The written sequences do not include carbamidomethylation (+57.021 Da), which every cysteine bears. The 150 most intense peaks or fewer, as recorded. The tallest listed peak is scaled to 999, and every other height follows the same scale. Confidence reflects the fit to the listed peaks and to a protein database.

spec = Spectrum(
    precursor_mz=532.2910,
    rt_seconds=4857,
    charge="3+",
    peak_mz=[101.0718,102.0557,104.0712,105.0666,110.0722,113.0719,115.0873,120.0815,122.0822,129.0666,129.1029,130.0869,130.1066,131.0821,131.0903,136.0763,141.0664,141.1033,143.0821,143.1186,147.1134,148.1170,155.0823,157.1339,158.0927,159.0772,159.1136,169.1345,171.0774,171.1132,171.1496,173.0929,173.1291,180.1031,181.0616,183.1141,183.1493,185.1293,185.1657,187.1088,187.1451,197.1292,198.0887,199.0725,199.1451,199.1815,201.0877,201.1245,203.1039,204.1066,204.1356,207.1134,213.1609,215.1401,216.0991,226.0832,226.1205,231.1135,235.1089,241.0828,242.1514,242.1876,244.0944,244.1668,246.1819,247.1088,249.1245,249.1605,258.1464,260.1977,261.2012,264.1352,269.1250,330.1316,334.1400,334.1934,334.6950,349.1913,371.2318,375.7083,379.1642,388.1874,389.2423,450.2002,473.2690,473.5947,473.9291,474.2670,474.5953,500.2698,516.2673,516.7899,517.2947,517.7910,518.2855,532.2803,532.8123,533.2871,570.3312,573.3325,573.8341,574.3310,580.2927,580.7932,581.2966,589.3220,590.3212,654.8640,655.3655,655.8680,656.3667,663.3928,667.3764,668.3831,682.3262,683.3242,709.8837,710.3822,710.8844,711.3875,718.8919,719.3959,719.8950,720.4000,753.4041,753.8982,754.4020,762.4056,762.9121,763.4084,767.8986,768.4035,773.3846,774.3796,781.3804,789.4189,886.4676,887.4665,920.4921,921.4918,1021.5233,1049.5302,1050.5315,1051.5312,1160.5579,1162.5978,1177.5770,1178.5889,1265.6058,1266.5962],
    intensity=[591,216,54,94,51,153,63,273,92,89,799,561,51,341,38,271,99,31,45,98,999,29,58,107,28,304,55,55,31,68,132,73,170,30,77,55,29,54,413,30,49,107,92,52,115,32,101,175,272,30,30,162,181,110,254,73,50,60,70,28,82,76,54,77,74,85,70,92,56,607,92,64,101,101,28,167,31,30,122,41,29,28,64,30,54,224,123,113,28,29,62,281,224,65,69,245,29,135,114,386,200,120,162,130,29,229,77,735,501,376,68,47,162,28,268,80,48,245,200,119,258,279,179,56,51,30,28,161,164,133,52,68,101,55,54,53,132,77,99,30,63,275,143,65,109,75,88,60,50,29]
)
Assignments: 147.11 (y1 +K); 260.20 (y2 +I); 389.24 (y3 +E); 518.29 (y4 +E); 589.32 (y5 +A); 473.27 (y8++ +RSI); 516.79 (y9++ +S); 573.33 (y10++ +L); 654.86 (y11++ +Y); 718.89 (y12++ +Q); 762.41 (y13++ +S); 159.08 (b2 +AS); 450.20 (b4 +QY); 129.10 (y1-H2O); 130.09 (y1-NH3); 242.19 (y2-H2O); 371.23 (y3-H2O); 500.27 (y4-H2O); 709.88 (y12-H2O++); 710.38 (y12-NH3++); 753.40 (y13-H2O++); 141.07 (b2-H2O); 269.13 (b3-H2O); 131.08 (a2); 330.13 (int AEE); 379.16 (int SQY); 101.07 (immonium Q); 102.06 (immonium E); 136.08 (immonium Y); 130.11 (y1-H2O M+1); 131.09 (y1-NH3 M+1); 148.12 (y1 M+1); 261.20 (y2 M+1); 517.29 (y9++ M+1); 573.83 (y10++ M+1); 574.33 (y10++ M+2); 590.32 (y5 M+1); 655.37 (y11++ M+1); 655.87 (y11++ M+2); 656.37 (y11++ M+3); 710.88 (y12-NH3++ M+1); 711.39 (y12-NH3++ M+2); 719.40 (y12++ M+1); 719.90 (y12++ M+2); 720.40 (y12++ M+3); 762.91 (y13++ M+1); 763.41 (y13++ M+2)
Suggested sequence: ASQYLSRSIAEEIK
Probability correct: 0.99
Modified residues: none
Chemical formula: C69H115N19O24
Theoretical neutral mass: 1593.8362 Da
Precursor error: +9.4 ppm
Matched intensity: 54%
Cleavages seen: 11 of 13
Protein match: Ankyrin repeat domain-containing protein SOWAHC (SOWAHC, Q53LP3)
Location: 378-391
Organism: Homo sapiens
Precursor neutral mass: 1593.851 Da
Order not fixed by the main ion series: R7-I9

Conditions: The origin of the sample is Homo sapiens. Sample conditions: method: Q Exactive, LC-MS/MS. Digestion: trypsin. The data were collected using HCD fragmentation.